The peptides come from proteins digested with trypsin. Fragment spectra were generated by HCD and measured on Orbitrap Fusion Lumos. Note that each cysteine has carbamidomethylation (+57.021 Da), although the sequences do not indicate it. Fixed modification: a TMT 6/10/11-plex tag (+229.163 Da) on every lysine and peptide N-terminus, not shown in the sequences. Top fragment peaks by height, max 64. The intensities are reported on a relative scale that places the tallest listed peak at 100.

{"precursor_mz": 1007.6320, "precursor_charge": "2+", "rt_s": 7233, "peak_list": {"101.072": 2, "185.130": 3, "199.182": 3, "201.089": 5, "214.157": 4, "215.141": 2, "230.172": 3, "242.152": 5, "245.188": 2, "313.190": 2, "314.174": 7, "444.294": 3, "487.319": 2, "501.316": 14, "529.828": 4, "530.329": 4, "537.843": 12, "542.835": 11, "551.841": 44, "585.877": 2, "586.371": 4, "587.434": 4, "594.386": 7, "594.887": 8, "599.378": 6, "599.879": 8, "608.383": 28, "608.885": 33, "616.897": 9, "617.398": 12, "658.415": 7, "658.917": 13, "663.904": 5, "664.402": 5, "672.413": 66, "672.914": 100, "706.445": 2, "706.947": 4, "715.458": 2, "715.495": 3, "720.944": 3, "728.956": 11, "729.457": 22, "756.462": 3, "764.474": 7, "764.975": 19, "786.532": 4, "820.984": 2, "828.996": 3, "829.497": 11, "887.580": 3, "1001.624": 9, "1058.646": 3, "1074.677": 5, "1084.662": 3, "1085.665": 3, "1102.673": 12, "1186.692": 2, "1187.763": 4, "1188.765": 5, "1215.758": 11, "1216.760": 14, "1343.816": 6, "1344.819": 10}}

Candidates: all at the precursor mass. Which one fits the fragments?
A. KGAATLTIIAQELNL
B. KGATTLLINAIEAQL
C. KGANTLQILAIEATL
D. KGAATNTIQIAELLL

The peptide is KGAATNTIQIAELLL (D).

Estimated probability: 99%
Fragment annotation: 101.072 is immonium Q; 230.172 is cleaved tag; 245.188 is y2; 313.190 is QIA internal; 314.174 is IAE internal; 487.319 is y4; 542.835 is b7-H2O^2; 551.841 is b7^2; 587.434 is b1; 599.378 is b8-H2O^2; 599.879 is b8-H2O^2 M+1; 608.383 is b8^2; 608.885 is b8^2 M+1; 663.904 is b9-NH3^2; 664.402 is b9-NH3^2 M+1; 672.413 is b9^2; 672.914 is b9^2 M+1; 715.495 is b3; 728.956 is b10^2; 764.474 is b11^2; 786.532 is b4; 828.996 is b12^2; 887.580 is b5; 1001.624 is b6; 1074.677 is a7; 1084.662 is b7-H2O; 1085.665 is b7-H2O M+1; 1102.673 is b7; 1187.763 is a8; 1188.765 is a8 M+1; 1215.758 is b8; 1216.760 is b8 M+1; 1343.816 is b9